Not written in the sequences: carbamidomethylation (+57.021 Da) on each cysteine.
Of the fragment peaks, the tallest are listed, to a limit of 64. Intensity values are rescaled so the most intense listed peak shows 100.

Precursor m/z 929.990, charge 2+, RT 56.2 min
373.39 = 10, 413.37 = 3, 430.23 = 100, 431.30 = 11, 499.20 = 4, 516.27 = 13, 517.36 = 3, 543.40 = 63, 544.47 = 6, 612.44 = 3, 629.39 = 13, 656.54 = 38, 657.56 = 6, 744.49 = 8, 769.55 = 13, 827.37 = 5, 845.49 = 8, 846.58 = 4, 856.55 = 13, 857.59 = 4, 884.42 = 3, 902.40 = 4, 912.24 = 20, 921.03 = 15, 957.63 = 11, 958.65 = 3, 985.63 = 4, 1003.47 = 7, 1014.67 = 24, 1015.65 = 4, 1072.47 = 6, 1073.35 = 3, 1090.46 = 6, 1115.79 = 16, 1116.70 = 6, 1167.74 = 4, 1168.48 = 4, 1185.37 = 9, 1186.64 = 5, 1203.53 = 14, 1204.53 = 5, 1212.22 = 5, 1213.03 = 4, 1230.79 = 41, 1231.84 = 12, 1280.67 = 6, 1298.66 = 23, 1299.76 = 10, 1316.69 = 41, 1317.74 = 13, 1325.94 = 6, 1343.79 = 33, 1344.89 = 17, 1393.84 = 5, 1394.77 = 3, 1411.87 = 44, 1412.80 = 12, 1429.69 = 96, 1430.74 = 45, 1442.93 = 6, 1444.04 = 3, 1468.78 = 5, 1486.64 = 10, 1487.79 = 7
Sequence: GCQAVIDTGTSLIIGPTR [99%]
PTMs: only the fixed ones
Formula: C78H135N23O27S
Explained intensity: 90%
Bonds covered: 12 of 17
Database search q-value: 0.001
Source protein: Peptidase A1 domain-containing protein (LOC118938828, A0A8C7PGZ0)
Stretches of unproven order: G1-A4, P16-R18
Peak assignments: 430.23 is y(4), 1429.69 is b(14), 543.40 is y(5), 1430.74 is b(14) M+1, 1411.87 is b(14)-H2O, 1230.79 is y(12), 1316.69 is b(13), 656.54 is y(6), 1343.79 is y(13), 1014.67 is y(10), 1298.66 is b(13)-H2O, 1344.89 is y(13) M+1, 1115.79 is y(11), 921.03 is precursor-H2O²⁺, 1203.53 is b(12), 856.55 is y(8), 516.27 is b(5), 629.39 is b(6), 769.55 is y(7), 1317.74 is b(13) M+1, 1231.84 is y(12) M+1, 431.30 is y(4) M+1, 957.63 is y(9), 373.39 is y(3), 1299.76 is b(13)-H2O M+1, 845.49 is b(8), 744.49 is b(7), 1003.47 is b(10), 1325.94 is y(13)-H2O, 1072.47 is b(11)-H2O, 1116.70 is y(11) M+1, 544.47 is y(5) M+1, 1442.93 is y(14), 657.56 is y(6) M+1, 1090.46 is b(11), 1204.53 is b(12) M+1, 1186.64 is b(12)-NH3, 827.37 is b(8)-H2O, 1468.78 is b(15)-H2O, 846.58 is b(8) M+1, 499.20 is b(5)-NH3, 857.59 is y(8) M+1, 985.63 is b(10)-H2O, 1015.65 is y(10) M+1, 902.40 is b(9), 612.44 is b(6)-NH3, 517.36 is b(5) M+1, 958.65 is y(9) M+1, 884.42 is b(9)-H2O, 1444.04 is y(14) M+1, 1073.35 is b(11)-H2O M+1

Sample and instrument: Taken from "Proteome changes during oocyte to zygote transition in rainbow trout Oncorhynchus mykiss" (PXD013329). Taxon: Oncorhynchus mykiss. The sample: material: egg; extract: 1% SDS lysate, in-gel trypsin digest. The protease here was trypsin. MS instrument: LTQ Orbitrap Elite | fragmentation: CID. Fragment m/z values are accurate only to about 0.5.